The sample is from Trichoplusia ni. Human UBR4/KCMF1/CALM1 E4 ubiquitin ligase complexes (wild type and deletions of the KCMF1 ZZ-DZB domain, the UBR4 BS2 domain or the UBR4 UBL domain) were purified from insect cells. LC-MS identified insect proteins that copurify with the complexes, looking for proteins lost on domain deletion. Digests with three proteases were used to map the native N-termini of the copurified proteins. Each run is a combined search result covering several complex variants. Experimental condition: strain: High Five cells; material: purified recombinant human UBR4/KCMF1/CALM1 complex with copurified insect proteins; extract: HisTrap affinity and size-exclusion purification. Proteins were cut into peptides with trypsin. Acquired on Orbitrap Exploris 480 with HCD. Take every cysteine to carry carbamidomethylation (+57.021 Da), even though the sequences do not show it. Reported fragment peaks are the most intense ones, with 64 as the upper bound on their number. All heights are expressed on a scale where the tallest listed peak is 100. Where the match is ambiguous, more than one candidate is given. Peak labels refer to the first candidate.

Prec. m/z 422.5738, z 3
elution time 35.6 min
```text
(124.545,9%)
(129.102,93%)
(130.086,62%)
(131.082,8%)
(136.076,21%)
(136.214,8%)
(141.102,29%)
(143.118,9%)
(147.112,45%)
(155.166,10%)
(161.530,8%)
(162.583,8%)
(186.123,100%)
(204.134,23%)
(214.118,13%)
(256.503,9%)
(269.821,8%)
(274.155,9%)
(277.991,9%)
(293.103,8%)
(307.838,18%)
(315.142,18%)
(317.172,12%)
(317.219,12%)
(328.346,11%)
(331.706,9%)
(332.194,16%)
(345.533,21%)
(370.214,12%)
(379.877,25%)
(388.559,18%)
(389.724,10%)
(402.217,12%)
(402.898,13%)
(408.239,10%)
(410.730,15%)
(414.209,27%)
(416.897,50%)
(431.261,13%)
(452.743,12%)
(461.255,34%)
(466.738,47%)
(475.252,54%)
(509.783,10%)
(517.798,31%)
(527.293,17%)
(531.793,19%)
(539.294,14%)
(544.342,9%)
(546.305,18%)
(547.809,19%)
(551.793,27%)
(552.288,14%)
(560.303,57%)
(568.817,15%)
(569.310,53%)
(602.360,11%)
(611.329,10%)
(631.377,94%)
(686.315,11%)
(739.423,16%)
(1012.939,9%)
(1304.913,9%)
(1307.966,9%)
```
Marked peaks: y1 +K (147.112); y2 +G (204.134); y3 +I (317.219); y5 +RE (602.360); y6 +H (739.423); y6(2+) (370.214); b2 +[Carbamyl]-RD (315.142); b3 +V (414.209); b4 +I (527.293); b6(2+) +HR (410.730); b7(2+) +E (475.252); b8(2+) +I (531.793); b9(2+) +G (560.303); y1-H2O (129.102); y1-NH3 (130.086); y2-H2O (186.123); b6-NH3(2+) (402.217); b7-NH3(2+) (466.738); b9-NH3(2+) (551.793); prec-NH3(3+) (416.897)
Peptide matches:
1) [Carbamyl]-RDVIHREIGK (probable, 85%)
Mods: carbamylation on the N-terminus; Theoretical neutral mass: 1264.7000 Da; Cleavages seen: 8 of 9; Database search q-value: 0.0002; Protein match: RNA-binding protein 25 (LOC113506776, A0A7E5WX46); Measured neutral mass: 1264.700 Da